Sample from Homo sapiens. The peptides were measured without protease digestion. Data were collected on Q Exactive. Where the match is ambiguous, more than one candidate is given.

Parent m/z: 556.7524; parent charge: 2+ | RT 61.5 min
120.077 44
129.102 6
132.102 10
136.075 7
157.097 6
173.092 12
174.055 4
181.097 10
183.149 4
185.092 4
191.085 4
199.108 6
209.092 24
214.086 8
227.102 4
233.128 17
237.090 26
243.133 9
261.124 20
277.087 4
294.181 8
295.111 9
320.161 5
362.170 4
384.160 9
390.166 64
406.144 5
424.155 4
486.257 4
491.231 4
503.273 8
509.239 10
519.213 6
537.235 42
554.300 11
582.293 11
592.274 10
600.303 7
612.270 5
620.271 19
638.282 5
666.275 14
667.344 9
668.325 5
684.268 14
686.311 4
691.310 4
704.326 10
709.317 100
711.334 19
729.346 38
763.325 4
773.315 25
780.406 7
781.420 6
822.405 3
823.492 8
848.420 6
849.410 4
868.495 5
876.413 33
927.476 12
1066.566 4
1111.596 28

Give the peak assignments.
237.090: y2; 384.160: y3; 773.315: y6; 227.102: b2; 600.303: b5; 729.346: b6; 876.413: b7; 173.092: y2-CH4SO; 320.161: y3-CH4SO; 612.270: y5-CH4SO; 709.317: y6-CH4SO; 822.405: y7-CH4SO; 209.092: b2-H2O; 582.293: b5-H2O; 711.334: b6-H2O; 199.108: a2; 848.420: a7; 390.166: int(PYE); 406.144: int(EFM[+15.9949]-H2O); 424.155: int(EFM[+15.9949]); 537.235: int(PYEF); 684.268: int(PYEFM[+15.9949]); 136.075: immonium Y

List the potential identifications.
EPIPYEFM[+15.9949]A
Match confidence: 99%

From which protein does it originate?
Large ribosomal subunit protein eL21 (RPL21, P46778), residues 152 to 160.